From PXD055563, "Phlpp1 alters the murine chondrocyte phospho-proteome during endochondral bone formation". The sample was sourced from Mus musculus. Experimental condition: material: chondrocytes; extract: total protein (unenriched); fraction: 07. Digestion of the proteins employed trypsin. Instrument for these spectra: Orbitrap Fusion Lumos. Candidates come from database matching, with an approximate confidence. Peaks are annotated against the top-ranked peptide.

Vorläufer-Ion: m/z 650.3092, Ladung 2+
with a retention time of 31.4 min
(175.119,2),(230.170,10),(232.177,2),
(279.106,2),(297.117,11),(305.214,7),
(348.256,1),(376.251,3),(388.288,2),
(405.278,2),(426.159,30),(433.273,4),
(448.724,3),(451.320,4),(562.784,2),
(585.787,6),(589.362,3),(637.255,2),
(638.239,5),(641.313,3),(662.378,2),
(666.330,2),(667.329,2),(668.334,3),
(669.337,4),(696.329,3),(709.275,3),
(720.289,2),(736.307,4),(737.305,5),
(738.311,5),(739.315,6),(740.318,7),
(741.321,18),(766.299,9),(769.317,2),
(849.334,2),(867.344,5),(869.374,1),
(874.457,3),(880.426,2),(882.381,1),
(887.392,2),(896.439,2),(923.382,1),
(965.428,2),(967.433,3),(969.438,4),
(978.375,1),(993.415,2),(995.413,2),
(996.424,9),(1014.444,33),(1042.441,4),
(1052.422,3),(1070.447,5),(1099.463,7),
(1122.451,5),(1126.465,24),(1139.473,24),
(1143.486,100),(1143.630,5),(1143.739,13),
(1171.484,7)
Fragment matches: y4 426.159, y6 638.239, y7 709.275, y8 766.299, y9 867.344, b1 433.273, b4 662.378, b6 874.457, y9-H2O 849.334, a1 405.278, intact tag 305.214
What it could be:
1. [TMTpro]-QTGAPDAGQE with a sodium ion in place of a proton (+21.982 Da) (unlocalised) (0.90)
Organism: Mus musculus